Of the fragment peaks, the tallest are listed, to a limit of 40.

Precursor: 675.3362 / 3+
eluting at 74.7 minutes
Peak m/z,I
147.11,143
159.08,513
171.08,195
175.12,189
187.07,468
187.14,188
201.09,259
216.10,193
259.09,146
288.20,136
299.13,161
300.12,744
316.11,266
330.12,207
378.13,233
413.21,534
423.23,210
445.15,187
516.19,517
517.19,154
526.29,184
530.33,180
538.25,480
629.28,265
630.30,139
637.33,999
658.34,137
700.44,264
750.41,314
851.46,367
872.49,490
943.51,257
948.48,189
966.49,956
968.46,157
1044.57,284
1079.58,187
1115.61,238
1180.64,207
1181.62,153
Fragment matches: 147.11 (y1), 159.08 (a2), 187.07 (b2), 201.09 (internal-AE), 216.10 (internal-SQ), 259.09 (internal-EE), 316.11 (b3), 378.13 (internal-VDM[+31.9898]), 423.23 (y3), 445.15 (b4), 516.19 (b5), 538.25 (y4), 629.28 (b6), 637.33 (y5), 750.41 (y6), 851.46 (y7), 948.48 (y8-H2O), 966.49 (y8), 1079.58 (y9)
Proposed peptide: DAEEAISQTIDTIVDM[+31.9898]IK (0.90)
Mods: dioxidation on M16
Monoisotopic mass: 2022.9667 Da
Intensity explained: 57%
Cleavages seen: 13 of 17
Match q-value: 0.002
Protein: Collagen alpha-1(VI) chain (COL6A1, P12109)
Protein's organism: Homo sapiens
Precursor neutral mass: 2022.987 Da

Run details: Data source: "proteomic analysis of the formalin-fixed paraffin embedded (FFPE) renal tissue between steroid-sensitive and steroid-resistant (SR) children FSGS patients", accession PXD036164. In terms of species, the sample is from Homo sapiens. Sample conditions: material: kidney biopsy, formalin-fixed paraffin-embedded; clinical group: focal segmental glomerulosclerosis (children). Digestion protease: trypsin. Which instrument and fragmentation? Q Exactive HF and HCD.